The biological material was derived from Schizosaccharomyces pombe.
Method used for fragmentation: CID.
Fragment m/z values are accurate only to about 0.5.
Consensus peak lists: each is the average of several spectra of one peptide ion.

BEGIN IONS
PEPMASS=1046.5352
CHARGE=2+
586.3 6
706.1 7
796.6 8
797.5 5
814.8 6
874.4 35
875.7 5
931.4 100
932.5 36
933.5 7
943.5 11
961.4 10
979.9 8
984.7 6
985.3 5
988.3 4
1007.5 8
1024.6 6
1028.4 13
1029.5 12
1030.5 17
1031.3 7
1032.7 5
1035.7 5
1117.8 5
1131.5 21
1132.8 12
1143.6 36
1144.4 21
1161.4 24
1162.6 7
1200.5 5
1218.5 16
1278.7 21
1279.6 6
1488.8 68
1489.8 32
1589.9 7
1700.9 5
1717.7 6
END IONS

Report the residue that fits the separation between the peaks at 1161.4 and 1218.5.
The distance between the peaks is 57.1, which fits the residue mass of glycine (G), 57.0.

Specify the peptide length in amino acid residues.
Residues: 19.

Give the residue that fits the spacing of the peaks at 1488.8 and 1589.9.
Observed 101.1, residue mass 101.0, matched to threonine (T).

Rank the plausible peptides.
ILM[Oxidation]ETPIFTVGPATDDSIR [99%]

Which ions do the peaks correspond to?
586.3 b5-H2O+
706.1 y6+
796.6 b7-H2O+
797.5 b7-H2O+ isotope
874.4 y8+
931.4 y9+
932.5 y9+ isotope
943.5 b8-H2O+
961.4 b8+
1030.5 y10+
1031.3 y10+ isotope
1131.5 y11+
1143.6 b10-H2O+
1144.4 b10-H2O+ isotope
1161.4 b10+
1162.6 b10+ isotope
1200.5 b11-H2O+
1218.5 b11+
1278.7 y12+
1279.6 y12+ isotope
1488.8 y14+
1489.8 y14+ isotope
1589.9 y15+
1700.9 y16-H2O+
1717.7 b16+

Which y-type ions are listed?
y6, y8, y9, y10, y11, y12, y14 and y15.